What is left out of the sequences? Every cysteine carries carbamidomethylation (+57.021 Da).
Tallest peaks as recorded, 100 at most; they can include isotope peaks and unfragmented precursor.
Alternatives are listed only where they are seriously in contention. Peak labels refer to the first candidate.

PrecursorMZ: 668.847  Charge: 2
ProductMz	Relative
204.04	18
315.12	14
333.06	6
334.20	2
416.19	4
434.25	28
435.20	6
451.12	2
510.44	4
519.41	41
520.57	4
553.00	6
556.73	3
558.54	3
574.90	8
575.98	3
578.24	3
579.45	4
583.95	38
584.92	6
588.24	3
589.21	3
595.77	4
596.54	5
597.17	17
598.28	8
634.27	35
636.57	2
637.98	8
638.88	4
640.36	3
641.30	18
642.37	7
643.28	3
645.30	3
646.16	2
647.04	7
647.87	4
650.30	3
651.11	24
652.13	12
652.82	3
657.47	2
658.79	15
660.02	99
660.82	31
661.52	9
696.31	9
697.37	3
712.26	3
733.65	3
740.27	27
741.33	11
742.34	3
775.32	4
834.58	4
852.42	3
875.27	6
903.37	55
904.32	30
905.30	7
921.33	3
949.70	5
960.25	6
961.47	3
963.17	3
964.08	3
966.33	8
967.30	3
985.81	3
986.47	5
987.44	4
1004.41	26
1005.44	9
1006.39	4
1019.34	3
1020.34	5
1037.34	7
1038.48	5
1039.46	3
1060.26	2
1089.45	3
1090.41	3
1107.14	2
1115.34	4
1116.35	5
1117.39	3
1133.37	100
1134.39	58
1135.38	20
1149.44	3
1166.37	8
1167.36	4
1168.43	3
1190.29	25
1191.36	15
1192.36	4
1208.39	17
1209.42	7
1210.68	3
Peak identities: 1133.37 = b10 | 660.02 = precursor-H2O^2+ | 1134.39 = b10 M+1 | 903.37 = b8 | 519.41 = y9^2+ | 583.95 = y10^2+ | 904.32 = b8 M+1 | 434.25 = y4 | 740.27 = b7 | 1004.41 = b9 | 641.30 = b6 | 204.04 = y2 | 597.17 = y5 | 315.12 = y3-H2O | 741.33 = b7 M+1 | 696.31 = y6 | 1005.44 = b9 M+1 | 574.90 = y10-H2O^2+ | 966.33 = y8 | 598.28 = y5 M+1 | 642.37 = b6 M+1 | 333.06 = y3 | 435.20 = y4 M+1 | 1116.35 = b10-NH3 | 986.47 = b9-H2O | 416.19 = y4-H2O | 852.42 = y7 | 697.37 = y6 M+1 | 967.30 = y8 M+1 | 1117.39 = b10-NH3 M+1 | 1149.44 = y10-NH3
Plausible peptides:
* GIEANRVYTEGK | 99%
Theoretical neutral mass: 1335.6783 Da
Explained intensity: 61%
Order not shown by the fragments: G1-I2, G11-K12

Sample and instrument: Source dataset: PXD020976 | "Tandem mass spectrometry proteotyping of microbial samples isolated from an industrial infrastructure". Proteolysis: trypsin. Measurements were performed with LTQ Orbitrap as the instrument. Fragment tolerance: 0.5 m/z.